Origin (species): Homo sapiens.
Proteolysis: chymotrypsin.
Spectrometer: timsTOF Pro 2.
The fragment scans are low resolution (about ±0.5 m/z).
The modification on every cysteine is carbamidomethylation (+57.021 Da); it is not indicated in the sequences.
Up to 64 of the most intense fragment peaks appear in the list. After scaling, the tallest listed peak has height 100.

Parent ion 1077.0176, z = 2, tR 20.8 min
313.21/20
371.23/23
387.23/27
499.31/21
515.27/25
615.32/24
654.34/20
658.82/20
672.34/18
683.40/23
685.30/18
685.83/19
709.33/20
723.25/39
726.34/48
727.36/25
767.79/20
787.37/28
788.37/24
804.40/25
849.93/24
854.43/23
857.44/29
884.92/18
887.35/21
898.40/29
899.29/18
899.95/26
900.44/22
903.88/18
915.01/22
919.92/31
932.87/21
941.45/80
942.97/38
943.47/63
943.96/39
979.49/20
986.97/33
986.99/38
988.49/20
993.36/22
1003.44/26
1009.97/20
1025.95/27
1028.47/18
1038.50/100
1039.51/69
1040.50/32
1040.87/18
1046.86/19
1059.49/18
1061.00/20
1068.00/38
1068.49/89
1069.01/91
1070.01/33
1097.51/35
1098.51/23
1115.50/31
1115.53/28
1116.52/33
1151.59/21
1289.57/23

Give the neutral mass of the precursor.
2152.021 Da [(m/z − 1.00728) × 2].

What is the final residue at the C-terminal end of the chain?
Tyrosine (Y)

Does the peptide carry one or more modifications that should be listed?
Nope.

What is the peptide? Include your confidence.
TGINQTGDQSLPSKPSSVSSY
Confidence in the match: 99%

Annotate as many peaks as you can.
615.32 = b6, 654.34 = b7-H2O, 672.34 = b7, 709.33 = y7-NH3, 726.34 = y7, 727.36 = y7 13C, 787.37 = b8, 849.93 = b17^2, 854.43 = y8, 887.35 = a9, 898.40 = b9-NH3, 899.29 = b9-NH3 13C, 941.45 = y9, 942.97 = b19^2, 1038.50 = y10, 1039.51 = y10 13C, 1068.49 = p-H2O^2, 1069.01 = p-NH3^2, 1097.51 = b11-H2O, 1115.50 = b11, 1151.59 = y11

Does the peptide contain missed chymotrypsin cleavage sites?
None present.

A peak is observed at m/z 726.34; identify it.
At m/z 726.34: y7, corresponding to the last 7 residues (PSSVSSY), charge 1+.

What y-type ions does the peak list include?
y7, y8, y9, y10 and y11.

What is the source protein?
Isoform 2 of Protein kinase C and casein kinase substrate in neurons protein 2 (PACSIN2, Q9UNF0-2), residues 327 to 347.